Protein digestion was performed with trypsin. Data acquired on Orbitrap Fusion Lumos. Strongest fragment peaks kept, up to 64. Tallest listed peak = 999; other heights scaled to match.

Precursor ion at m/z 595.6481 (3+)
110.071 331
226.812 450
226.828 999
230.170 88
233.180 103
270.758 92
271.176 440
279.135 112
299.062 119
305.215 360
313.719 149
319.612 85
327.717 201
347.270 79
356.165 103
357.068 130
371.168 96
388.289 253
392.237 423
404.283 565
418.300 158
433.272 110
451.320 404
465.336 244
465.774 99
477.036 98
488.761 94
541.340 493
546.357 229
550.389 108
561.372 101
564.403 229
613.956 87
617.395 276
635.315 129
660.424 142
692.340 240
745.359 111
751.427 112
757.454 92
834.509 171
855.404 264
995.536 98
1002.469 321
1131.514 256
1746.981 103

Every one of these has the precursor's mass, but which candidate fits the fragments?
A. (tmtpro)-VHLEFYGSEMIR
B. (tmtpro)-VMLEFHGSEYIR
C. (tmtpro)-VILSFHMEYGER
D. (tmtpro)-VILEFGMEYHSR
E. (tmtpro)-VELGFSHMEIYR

The answer is A. Matched b and y fragment ions: 11 for A, 1 for B, 1 for C, 1 for D and 1 for E.

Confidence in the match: firm
Peak labels: 635.32 is y5 | 692.34 is y6 | 855.40 is y7 | 1002.47 is y8 | 1131.51 is y9 | 404.28 is b1 | 541.34 is b2 | 271.18 is b2++ | 327.72 is b3++ | 392.24 is b4++ | 465.77 is b5++ | 110.07 is imm. H | 305.22 is tag ion